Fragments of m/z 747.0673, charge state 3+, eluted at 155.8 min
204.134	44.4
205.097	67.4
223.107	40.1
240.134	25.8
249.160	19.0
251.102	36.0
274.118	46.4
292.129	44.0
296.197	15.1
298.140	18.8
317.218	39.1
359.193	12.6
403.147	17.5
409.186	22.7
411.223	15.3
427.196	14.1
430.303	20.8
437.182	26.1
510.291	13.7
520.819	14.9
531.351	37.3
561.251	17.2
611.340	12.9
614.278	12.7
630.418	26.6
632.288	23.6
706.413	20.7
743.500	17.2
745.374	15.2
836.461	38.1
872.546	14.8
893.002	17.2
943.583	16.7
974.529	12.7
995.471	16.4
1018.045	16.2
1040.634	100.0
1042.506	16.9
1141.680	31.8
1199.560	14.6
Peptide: GFSYIASDEKTPAEIVTILGK
Conf.: 99%
Other candidates: none
PTMs: none
Theoretical neutral mass: 2238.1784 Da
Error: +0.8 ppm
Matched intensity: 79%
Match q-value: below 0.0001
From protein: NmrA-like domain-containing protein (CT1084, Q8KDG6)
Order not shown by the fragments: G1-F2, A6-K10, G20-K21
Ions assigned:
ion	m/z
y2	204.134
y3	317.218
y4	430.303
y5	531.351
y6	630.418
y7	743.500
y8	872.546
y9	943.583
y10	1040.634
y10^2	520.819
y11	1141.680
y16^2	836.461
y17^2	893.002
y18^2	974.529
y19^2	1018.045
b2	205.097
b3	292.129
b11	1199.560
b3-H2O	274.118
b4-H2O	437.182
int(SY-CO)	223.107
int(SY)	251.102
int(PAE)	298.140
int(EKT)	359.193
int(ASDE)	403.147
int(PAEI)	411.223
int(PAEIV)	510.291
int(PAEIVT)	611.340

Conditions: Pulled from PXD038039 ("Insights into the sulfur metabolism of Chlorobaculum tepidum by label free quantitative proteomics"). The specimen is from Chlorobaculum tepidum TLS. The sample: material: whole cell lysate; time: 20 hours post incubation. Proteins were digested with trypsin. Acquired with HCD fragmentation.